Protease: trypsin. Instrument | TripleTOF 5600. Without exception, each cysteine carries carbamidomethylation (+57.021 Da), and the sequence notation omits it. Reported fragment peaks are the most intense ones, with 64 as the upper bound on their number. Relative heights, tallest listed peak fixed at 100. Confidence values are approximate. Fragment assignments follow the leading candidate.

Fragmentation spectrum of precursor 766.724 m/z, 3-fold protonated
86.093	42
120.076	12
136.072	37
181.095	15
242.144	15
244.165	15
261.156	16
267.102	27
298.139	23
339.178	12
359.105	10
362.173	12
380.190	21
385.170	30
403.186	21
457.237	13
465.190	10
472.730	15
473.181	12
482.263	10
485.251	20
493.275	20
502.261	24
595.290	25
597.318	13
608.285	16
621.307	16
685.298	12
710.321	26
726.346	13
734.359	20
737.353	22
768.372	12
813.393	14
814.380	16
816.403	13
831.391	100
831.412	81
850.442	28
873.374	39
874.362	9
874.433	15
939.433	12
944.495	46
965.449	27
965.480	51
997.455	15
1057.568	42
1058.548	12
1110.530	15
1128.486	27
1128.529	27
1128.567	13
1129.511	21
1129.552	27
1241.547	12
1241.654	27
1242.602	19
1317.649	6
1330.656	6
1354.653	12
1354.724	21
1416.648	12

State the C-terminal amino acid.
Lysine (K)

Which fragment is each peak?
261.16 [y2] | 734.36 [y6] | 831.39 [y7] | 944.50 [y8] | 1057.57 [y9] | 380.19 [b3] | 493.28 [b4] | 737.35 [b6] | 850.44 [b7] | 965.45 [b8] | 1128.53 [b9] | 621.31 [b10 2+] | 813.39 [y7-H2O] | 814.38 [y7-NH3] | 1110.53 [b9-H2O] | 385.17 [int PTEG] | 685.30 [int PTEGWN]

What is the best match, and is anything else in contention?
* EHLIDELDYILLPTEGWNK, 0.99

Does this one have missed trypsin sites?
None present.